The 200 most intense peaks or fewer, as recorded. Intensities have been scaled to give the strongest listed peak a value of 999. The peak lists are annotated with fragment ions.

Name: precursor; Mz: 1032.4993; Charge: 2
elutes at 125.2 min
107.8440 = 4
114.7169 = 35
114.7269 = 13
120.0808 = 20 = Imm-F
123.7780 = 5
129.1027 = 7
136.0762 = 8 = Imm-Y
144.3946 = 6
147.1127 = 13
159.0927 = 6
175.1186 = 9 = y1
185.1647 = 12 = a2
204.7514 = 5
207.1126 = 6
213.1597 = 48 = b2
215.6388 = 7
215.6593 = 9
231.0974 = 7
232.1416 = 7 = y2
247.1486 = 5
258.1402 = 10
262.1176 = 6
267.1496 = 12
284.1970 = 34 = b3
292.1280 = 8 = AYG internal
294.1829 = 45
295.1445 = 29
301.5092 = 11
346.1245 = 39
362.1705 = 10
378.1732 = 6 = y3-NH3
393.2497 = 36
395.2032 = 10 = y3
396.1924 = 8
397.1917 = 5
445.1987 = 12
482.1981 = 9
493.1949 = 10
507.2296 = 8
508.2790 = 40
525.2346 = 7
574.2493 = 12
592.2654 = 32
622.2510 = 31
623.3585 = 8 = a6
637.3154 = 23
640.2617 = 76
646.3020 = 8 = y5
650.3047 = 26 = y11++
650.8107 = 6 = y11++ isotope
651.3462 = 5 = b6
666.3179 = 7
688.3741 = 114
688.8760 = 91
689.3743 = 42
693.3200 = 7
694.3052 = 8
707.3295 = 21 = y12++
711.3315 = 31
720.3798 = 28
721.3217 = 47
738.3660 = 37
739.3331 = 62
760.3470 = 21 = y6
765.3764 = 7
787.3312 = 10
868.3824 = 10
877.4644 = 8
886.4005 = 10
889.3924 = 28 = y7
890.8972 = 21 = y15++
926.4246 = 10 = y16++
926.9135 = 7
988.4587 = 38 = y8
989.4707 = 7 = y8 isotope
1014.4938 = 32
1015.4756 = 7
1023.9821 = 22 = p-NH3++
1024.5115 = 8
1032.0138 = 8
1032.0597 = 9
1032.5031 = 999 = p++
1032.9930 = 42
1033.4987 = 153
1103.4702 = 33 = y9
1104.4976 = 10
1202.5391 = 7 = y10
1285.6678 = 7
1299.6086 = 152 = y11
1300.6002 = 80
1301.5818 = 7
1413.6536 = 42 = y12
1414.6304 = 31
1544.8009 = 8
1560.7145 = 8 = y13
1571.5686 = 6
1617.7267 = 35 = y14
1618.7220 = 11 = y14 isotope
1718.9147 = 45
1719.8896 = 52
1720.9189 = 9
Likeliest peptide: VLAYGFNPVDVENGH[Carbamidomethyl]YGR
Probability: 75%

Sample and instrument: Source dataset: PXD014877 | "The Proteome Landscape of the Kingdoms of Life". Protease: trypsin. Note that the data were acquired on Q Exactive with HCD fragmentation.